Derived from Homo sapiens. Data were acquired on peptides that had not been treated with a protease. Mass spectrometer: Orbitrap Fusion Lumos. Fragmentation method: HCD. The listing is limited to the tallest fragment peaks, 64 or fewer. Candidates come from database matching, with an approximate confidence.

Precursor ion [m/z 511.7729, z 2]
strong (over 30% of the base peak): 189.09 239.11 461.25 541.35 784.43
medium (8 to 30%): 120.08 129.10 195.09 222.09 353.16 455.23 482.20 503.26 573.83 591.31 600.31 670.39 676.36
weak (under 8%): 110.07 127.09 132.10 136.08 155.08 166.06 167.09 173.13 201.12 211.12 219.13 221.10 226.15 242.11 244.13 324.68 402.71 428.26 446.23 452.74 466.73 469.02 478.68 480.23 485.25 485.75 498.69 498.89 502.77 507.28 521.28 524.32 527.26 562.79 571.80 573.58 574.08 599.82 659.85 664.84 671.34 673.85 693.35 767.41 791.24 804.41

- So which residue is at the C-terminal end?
  L/I (leucine or isoleucine).

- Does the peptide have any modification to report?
  Nope.

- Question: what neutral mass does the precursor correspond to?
  Take the m/z, subtract 1.00728, multiply what remains by 2, and you get 1021.531 Da.

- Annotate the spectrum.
  784.43	y7
239.11	b2
541.35	y5
461.25	y8 2+
670.39	y6
482.20	b4
503.26	prec-NH3 2+
353.16	b3
110.07	H immonium
211.12	a2
446.23	b8 2+
767.41	y7-NH3
127.09	internal-PG-CO
155.08	internal-PG
524.32	y5-NH3
452.74	y8-NH3 2+
502.77	prec-H2O 2+
221.10	b2-H2O
132.10	y1

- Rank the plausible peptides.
  THNEPGVRL (99%)

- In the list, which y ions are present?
  y1, y5, y6, y7 and y8.

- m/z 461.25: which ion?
  The ion y8 2+ gives the peak at m/z 461.25; it corresponds to the last 8 residues (HNEPGVRL), charge 2+.